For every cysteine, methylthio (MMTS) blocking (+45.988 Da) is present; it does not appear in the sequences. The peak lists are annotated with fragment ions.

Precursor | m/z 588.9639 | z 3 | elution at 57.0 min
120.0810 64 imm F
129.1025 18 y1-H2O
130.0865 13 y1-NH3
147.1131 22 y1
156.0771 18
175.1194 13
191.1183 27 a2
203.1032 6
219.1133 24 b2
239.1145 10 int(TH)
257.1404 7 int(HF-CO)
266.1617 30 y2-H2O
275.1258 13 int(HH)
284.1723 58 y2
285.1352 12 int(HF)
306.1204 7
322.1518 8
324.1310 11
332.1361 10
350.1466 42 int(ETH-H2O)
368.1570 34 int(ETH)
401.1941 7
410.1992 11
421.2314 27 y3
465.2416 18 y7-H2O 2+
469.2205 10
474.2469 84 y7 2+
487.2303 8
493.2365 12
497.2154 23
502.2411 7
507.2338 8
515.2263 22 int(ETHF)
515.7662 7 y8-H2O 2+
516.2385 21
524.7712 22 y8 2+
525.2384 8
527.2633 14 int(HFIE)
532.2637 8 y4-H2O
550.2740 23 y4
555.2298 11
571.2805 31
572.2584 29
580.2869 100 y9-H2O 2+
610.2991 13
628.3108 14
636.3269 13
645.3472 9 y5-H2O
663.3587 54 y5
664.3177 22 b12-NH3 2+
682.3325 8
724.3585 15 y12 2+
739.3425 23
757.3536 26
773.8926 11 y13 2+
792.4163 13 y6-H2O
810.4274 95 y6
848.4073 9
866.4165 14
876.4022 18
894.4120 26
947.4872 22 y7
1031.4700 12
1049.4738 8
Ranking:
1. FAVGNVETHFIEHHK, 0.99
Modifications: none
Theoretical neutral mass: 1763.8744 Da
Mass error: -2.5 ppm
Intensity explained: 68%
Precursor neutral mass: 1763.870 Da
Termini: one end was not made by the enzyme

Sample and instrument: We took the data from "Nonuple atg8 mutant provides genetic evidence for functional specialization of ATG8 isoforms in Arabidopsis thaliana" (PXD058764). Organism: Arabidopsis thaliana. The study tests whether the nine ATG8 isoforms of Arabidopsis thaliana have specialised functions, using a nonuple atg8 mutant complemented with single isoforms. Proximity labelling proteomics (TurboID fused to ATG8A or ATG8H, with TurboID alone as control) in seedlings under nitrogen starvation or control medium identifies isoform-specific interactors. The sample: strain: Col-0; material: seedlings, 7-day-old; extract: streptavidin pull-down of biotinylated proteins, on-bead trypsin digest. The peptides come from proteins digested with trypsin. Instrument = Orbitrap Exploris 480; fragmentation = HCD.